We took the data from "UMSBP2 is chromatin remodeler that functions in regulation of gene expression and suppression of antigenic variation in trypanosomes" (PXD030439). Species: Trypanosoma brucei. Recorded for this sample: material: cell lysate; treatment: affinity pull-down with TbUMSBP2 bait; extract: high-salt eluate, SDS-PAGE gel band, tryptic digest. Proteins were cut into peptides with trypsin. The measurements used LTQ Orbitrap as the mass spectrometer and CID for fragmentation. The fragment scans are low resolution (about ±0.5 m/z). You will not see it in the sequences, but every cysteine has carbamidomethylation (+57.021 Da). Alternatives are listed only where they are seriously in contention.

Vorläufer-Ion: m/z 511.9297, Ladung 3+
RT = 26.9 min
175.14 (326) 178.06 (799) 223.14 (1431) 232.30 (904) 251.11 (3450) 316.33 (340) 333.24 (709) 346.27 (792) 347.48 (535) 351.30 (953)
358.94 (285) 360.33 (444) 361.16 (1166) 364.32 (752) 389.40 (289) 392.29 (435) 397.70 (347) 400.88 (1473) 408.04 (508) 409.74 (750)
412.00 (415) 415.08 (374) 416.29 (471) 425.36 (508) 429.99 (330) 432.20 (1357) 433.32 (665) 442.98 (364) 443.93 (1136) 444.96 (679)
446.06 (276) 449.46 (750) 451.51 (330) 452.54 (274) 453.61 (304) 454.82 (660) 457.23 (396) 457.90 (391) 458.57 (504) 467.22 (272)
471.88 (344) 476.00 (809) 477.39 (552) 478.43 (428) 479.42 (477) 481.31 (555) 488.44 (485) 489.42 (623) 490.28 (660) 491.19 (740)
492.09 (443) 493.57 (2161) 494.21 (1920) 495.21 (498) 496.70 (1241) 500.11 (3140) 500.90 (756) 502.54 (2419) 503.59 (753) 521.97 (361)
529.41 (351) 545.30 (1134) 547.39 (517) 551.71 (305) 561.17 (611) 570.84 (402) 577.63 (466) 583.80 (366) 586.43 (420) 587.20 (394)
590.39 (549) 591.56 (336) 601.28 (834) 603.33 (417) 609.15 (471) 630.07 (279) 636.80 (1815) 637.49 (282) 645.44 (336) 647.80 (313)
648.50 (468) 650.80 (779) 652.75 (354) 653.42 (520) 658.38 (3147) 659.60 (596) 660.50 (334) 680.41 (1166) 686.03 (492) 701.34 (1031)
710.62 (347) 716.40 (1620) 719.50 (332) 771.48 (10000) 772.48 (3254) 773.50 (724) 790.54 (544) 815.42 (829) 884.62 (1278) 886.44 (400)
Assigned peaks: 175.14 -> y1, 333.24 -> y3, 432.20 -> y4, 603.33 -> b6, 716.40 -> b7, 815.42 -> b8, 886.44 -> b9, 443.93 -> b9++, 494.21 -> b10++, 601.28 -> b12++, 636.80 -> b13++, 680.41 -> b14++, 701.34 -> y7-H2O, 351.30 -> y7-H2O++, 400.88 -> y8-H2O++
Rank 1: SGACQVLVATDVASR
Conf.: 90%
Other contenders: n/a
Modifications: only the fixed ones | Chemical formula: C62H108N20O23S | Mass error: +3.6 ppm | Bond coverage: 9 of 14 | Protein's organism: Trypanosoma brucei | Precursor neutral mass: 1532.767 Da | Residues whose order the peaks leave open: S1-V6